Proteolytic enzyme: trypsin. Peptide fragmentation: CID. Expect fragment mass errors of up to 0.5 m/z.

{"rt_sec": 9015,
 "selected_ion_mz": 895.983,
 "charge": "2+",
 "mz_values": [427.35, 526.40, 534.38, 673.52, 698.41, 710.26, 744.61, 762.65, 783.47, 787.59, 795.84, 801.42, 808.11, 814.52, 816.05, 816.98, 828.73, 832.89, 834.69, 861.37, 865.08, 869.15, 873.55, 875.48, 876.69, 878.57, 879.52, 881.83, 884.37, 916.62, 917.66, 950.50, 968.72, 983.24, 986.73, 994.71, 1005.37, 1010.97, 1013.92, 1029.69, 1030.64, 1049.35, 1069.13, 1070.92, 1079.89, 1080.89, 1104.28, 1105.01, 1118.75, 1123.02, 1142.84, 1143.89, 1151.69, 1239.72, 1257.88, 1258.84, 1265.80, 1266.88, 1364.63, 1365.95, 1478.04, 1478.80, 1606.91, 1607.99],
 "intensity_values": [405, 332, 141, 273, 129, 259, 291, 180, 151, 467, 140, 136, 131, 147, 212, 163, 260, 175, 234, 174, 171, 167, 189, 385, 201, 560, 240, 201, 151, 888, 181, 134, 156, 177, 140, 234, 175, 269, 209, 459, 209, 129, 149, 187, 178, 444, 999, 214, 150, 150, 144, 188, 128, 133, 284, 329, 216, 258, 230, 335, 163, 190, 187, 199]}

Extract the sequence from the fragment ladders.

Given a precursor m/z of 895.983 and a charge of 2+, the neutral mass equals 1789.951 Da.

y series (read from the C-terminus; start 19.018, water plus a proton):
y? 427.35: +408.33 = a gap, not read here
y? 526.40: +99.05 = V
y? 673.52: +147.12 = F
y? 787.59: +114.07 = N
y? 916.62: +129.03 = E
y? 1029.69: +113.07 = L/I
y? 1142.84: +113.15 = L/I
y? 1257.88: +115.04 = D
Whole peptide (MH+) minus the last y ion: 533.08 = a gap, not read here

b ladder from the N-terminus, baseline proton = 1.007:
b? 534.38: +533.37 = a gap, not read here
b? 762.65: +228.27 = possibly D + L/I, or E + V, or M + P, or N + N
b? 875.48: +112.83 = L/I
b? 1118.75: +243.27 = possibly D + K/Q, or E + N, or G + W, or R + S
b? 1265.80: +147.05 = F
b? 1478.04: +212.24 = possibly D + P, or L/I + V
b? 1606.91: +128.87 = E
Subtracting water and the last b ion from MH+: 166.04 = a gap, not read here

b 1478.04 plus y 427.35 differs from the neutral mass plus two protons by 113.42 = L/I

Result: {533.37}DLLENFVLE{166.04}, incomplete where a mass is shown. I and L are not distinguished.

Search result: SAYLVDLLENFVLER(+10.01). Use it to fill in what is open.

- SAYLV: calculated 533.285, observed 533.37
- R(+10.01): calculated 166.109, observed 166.04
Its calculated mass is 1789.949 Da, and the precursor gives 1789.951.

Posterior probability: 0.99
Interpreted peaks: 427.35 -> y3, 526.40 -> y4, 534.38 -> b5, 673.52 -> y5, 762.65 -> b7, 787.59 -> y6, 875.48 -> b8, 916.62 -> y7, 917.66 -> y7 isotope, 986.73 -> b9-H2O, 1029.69 -> y8, 1030.64 -> y8 isotope, 1118.75 -> b10, 1142.84 -> y9, 1257.88 -> y10, 1265.80 -> b11, 1478.04 -> b13, 1606.91 -> b14, 1607.99 -> b14 isotope